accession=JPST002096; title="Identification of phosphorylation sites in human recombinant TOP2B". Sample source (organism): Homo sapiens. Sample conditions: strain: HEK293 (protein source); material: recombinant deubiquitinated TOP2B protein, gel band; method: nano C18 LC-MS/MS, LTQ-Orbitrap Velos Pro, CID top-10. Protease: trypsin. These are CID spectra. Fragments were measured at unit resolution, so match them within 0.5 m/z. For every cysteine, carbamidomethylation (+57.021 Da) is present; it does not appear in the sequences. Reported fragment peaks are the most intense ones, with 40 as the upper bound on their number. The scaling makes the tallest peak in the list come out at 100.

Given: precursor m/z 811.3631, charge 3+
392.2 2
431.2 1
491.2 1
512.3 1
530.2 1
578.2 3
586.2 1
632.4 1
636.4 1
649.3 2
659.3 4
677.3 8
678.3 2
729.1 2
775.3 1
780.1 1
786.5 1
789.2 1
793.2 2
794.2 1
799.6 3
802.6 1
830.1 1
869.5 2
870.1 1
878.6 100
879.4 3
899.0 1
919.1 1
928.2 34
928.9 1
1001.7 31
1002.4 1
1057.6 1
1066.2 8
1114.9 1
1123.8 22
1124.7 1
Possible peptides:
#1 GEDEFVPSDGLDKDEYTFSPGK (very strong, 99%)
Modifications: none
Calculated monoisotopic mass: 2431.0703 Da
Bond coverage: 7 of 21
Cleavage: one end was not made by the enzyme
Order not shown by the fragments: G1-E2, P7-D9, G10-E15, Y16-K22
Peak identities:
392.2 2 none
431.2 1 none
491.2 1 none
512.3 1 none
530.2 1 none
578.2 3 b5
586.2 1 none
632.4 1 none
636.4 1 none
649.3 2 none
659.3 4 b6-18
677.3 8 b6
678.3 2 b6 M+1
729.1 2 y13^2
775.3 1 none
780.1 1 none
786.5 1 none
789.2 1 none
793.2 2 none
794.2 1 none
799.6 3 y7
802.6 1 none
830.1 1 none
869.5 2 none
870.1 1 none
878.6 100 y16^2
879.4 3 none
899.0 1 none
919.1 1 none
928.2 34 y17^2
928.9 1 none
1001.7 31 y18^2
1002.4 1 none
1057.6 1 none
1066.2 8 y19^2
1114.9 1 none
1123.8 22 y20^2
1124.7 1 none